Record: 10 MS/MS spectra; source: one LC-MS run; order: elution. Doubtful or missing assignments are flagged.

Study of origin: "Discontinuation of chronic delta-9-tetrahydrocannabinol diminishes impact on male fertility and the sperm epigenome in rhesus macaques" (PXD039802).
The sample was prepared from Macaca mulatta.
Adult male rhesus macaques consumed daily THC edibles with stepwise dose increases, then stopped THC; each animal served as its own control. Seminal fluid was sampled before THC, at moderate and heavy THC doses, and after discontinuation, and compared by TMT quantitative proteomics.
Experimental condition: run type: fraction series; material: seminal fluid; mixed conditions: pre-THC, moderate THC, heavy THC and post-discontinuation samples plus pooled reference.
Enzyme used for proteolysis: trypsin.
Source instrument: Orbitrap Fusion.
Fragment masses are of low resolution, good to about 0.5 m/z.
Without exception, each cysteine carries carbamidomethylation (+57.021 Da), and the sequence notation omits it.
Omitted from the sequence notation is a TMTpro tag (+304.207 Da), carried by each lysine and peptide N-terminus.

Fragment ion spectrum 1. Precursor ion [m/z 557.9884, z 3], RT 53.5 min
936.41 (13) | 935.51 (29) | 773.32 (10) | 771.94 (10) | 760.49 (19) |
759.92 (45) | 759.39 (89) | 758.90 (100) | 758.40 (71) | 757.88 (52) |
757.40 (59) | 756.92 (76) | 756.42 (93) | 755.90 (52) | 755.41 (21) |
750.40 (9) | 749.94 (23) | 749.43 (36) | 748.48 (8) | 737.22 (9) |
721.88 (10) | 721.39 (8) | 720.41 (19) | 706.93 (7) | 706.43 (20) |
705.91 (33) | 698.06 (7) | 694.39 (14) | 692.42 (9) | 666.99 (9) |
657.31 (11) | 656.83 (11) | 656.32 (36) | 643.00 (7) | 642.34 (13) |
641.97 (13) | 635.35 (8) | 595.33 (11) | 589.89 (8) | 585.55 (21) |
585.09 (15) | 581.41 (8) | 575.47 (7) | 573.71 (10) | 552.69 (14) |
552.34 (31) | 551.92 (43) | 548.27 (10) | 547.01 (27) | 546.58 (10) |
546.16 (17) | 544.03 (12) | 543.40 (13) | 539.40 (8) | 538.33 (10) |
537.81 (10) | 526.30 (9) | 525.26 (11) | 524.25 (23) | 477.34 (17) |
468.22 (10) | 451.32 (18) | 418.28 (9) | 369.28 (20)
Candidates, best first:
  LYRPGSVAYVSR: 90%
Mass error: +0.3 ppm | Order taken from the database: P4-S6
Peak labels:
- precursor-H2O³⁺, 551.92
- b9²⁺, 656.32
- b11²⁺, 749.43
- b10²⁺, 705.91
- y9, 935.51
- y4, 524.25
- b3²⁺, 369.28
- b3-NH3, 720.41
- y6, 694.39
- y9 isotope, 936.41
- y5, 595.33
- y9²⁺, 468.22
- y10²⁺, 546.58
- b1, 418.28
- b2, 581.41
- b3-NH3 isotope, 721.39

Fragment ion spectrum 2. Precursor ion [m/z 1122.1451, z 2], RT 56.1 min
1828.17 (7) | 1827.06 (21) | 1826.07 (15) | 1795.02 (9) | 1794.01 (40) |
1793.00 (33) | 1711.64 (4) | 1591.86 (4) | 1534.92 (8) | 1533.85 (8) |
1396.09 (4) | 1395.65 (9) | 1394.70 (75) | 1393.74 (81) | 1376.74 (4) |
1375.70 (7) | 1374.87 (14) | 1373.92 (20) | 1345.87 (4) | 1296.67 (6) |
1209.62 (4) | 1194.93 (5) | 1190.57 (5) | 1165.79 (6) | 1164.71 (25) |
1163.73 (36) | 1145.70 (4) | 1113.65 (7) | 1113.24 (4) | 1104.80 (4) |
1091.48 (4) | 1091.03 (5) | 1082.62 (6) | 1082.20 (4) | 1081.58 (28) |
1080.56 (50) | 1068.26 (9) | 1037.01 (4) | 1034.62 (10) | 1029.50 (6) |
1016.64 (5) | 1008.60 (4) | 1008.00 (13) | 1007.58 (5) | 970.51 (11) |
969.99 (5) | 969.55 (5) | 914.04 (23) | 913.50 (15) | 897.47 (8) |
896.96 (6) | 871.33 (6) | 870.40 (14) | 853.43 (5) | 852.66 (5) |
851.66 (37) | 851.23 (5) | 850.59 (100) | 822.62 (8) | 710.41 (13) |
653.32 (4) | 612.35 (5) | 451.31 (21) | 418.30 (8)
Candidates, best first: no confident match

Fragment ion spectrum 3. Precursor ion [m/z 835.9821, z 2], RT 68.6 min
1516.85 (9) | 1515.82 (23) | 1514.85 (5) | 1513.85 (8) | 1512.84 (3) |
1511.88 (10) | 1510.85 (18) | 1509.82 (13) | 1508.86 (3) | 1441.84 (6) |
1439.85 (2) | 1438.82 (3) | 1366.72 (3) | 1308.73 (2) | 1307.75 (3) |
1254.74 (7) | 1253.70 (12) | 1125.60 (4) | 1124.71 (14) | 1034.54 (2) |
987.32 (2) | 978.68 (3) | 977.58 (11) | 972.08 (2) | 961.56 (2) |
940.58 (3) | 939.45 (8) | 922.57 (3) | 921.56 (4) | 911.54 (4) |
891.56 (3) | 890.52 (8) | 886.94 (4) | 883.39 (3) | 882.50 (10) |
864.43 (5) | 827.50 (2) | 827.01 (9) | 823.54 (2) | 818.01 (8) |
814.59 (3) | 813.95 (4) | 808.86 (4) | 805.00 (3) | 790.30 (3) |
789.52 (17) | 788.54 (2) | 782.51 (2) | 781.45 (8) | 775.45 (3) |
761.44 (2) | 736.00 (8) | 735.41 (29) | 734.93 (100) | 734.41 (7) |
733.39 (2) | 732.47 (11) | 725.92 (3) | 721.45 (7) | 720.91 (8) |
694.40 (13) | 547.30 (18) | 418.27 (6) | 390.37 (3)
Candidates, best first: no confident match

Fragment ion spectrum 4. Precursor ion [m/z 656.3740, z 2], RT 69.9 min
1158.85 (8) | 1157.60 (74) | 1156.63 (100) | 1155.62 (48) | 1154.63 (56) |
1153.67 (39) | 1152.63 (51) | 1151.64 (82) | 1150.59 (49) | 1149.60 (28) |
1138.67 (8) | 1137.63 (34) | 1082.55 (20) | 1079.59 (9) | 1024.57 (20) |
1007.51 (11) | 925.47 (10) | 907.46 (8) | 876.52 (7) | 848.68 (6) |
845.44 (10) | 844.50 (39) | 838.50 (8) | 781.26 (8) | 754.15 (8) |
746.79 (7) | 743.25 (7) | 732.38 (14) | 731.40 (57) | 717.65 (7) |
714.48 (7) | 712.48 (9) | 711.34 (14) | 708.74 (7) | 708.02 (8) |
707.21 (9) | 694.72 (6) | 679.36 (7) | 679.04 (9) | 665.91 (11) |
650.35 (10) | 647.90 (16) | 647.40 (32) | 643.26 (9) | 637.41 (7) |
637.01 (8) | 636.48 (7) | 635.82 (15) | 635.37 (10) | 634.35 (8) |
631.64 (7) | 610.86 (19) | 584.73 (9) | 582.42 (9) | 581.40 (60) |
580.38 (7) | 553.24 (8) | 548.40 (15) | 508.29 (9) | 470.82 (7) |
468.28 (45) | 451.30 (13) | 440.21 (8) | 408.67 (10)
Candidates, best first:
  YLPCSVLR: 98%
Mass error: -0.5 ppm | Order taken from the database: none
Peak labels:
- b2, 581.40
- y6, 731.40
- b1, 468.28
- y7, 844.50
- b7, 1137.63
- precursor-H2O²⁺, 647.40
- b6, 1024.57
- y6 isotope, 732.38
- y7 isotope, 845.44
- b5, 925.47
- a3, 650.35
- b2 isotope, 582.42
- b4, 838.50
- a1, 440.21
- y5, 634.35
- b7 isotope, 1138.67
- b5-H2O, 907.46
- a2, 553.24
- y6-NH3, 714.48

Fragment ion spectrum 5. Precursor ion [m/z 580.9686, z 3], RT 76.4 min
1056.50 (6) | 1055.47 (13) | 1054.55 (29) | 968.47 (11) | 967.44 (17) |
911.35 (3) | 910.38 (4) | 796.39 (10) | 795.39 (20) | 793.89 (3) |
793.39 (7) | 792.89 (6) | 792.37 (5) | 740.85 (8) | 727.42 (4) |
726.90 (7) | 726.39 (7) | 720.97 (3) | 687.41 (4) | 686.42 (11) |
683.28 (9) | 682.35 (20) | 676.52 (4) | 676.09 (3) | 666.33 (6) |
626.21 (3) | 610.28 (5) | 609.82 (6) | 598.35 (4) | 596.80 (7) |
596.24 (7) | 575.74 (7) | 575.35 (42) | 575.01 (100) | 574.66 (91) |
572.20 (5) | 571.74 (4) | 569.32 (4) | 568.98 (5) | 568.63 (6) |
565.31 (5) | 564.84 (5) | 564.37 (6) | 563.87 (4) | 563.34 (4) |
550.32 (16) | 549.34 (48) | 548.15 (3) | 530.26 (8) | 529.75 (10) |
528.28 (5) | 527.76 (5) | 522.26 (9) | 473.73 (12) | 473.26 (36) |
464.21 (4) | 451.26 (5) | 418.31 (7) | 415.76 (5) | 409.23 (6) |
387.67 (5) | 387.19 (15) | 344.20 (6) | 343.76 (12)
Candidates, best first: none found

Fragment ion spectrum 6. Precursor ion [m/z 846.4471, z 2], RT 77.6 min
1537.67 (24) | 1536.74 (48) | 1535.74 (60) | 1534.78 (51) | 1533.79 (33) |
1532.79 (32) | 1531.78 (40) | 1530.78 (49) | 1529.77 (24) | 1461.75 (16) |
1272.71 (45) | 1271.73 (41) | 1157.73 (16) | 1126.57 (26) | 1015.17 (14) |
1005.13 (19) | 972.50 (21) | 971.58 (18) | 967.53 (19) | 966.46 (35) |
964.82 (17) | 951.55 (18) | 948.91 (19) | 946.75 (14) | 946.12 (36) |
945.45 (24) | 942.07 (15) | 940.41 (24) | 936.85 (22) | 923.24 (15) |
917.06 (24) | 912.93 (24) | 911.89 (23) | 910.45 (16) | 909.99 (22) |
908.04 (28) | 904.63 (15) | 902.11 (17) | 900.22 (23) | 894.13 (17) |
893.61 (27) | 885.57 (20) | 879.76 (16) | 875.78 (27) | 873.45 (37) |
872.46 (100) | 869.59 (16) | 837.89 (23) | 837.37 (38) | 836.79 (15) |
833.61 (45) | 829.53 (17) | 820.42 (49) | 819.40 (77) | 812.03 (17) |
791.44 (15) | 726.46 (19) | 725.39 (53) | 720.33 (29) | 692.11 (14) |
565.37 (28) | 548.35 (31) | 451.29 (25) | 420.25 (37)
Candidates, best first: no peptide assigned

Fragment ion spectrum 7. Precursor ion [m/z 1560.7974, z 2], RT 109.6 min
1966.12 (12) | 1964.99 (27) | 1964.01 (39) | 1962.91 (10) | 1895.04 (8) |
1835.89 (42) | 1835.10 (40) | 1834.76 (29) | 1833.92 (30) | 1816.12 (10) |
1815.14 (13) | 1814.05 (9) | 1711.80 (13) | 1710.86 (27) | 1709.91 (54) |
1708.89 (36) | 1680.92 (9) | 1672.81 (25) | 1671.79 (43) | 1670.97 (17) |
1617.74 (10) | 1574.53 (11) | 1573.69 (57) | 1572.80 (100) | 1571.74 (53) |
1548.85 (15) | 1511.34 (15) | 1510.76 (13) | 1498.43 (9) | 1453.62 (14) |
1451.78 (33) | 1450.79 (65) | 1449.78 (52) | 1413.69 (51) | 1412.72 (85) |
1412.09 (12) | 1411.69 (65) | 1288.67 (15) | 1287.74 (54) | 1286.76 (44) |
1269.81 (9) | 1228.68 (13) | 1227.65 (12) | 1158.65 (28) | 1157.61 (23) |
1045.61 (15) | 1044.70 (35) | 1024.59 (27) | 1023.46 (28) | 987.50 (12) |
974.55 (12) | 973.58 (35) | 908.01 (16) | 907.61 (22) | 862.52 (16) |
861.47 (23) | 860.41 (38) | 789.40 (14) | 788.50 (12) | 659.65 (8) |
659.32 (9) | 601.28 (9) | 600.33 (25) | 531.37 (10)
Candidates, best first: none found

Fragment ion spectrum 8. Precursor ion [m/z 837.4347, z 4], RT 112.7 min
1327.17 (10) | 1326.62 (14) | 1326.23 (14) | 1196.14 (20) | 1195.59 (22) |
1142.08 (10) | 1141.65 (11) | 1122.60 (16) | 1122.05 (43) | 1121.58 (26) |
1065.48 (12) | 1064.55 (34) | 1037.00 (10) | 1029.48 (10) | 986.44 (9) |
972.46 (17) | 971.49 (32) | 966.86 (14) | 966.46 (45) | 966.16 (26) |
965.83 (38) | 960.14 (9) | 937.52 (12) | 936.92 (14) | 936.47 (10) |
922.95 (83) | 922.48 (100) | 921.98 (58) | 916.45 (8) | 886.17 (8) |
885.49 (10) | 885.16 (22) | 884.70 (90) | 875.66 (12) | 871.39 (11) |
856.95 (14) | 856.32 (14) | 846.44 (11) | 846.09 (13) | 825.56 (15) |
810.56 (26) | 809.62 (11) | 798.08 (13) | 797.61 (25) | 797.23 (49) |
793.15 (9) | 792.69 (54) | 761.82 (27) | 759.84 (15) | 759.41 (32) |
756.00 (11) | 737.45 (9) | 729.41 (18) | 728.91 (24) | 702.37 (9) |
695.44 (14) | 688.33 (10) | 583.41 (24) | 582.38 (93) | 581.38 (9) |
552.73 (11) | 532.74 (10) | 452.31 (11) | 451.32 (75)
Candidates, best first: no confident match

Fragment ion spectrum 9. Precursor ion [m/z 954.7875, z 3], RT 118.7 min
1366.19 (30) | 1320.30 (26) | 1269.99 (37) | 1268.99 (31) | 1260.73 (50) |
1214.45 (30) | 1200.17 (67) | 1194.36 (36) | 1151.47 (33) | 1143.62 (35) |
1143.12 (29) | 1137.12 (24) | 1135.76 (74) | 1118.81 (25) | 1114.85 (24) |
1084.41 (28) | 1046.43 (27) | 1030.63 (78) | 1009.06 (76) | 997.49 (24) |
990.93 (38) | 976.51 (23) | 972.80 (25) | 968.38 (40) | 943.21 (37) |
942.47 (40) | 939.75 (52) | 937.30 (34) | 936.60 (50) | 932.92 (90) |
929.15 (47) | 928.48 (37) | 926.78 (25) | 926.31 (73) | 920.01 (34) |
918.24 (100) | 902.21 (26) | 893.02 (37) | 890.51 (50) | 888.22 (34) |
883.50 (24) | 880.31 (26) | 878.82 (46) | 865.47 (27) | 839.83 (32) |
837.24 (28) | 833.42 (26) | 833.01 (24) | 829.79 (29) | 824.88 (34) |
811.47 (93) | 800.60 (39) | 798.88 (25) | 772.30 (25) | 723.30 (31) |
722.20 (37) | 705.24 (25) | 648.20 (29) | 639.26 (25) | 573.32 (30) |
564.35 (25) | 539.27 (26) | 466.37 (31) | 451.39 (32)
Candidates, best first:
  GLGGAMVWALDLDDFAGFSCDQGR: 80%
Peak labels:
- y8, 926.31
- b10, 1260.73
- b7, 890.51
- y6, 722.20
- y22²⁺ or b20²⁺, 1194.36
- y6-NH3, 705.24
- y9 or b17²⁺, 997.49
- b19²⁺, 1114.85

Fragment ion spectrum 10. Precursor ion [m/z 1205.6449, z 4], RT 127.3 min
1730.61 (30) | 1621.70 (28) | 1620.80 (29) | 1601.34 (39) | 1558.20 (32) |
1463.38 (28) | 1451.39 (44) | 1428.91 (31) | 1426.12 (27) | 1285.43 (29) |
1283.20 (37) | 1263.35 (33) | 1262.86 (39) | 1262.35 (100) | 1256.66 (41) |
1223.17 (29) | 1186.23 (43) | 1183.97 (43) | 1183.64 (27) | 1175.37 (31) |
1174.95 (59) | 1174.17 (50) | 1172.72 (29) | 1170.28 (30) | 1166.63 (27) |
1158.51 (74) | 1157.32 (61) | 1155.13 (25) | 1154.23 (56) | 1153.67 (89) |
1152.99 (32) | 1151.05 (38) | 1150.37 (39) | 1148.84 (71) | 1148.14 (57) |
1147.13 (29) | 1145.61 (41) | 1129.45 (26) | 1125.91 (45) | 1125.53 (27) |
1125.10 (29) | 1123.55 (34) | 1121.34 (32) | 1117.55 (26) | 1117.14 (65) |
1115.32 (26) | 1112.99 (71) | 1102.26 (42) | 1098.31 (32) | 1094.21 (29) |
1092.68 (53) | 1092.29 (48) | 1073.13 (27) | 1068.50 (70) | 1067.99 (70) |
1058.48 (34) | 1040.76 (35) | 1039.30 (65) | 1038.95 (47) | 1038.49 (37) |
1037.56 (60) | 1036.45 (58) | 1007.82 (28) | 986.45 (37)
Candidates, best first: not identified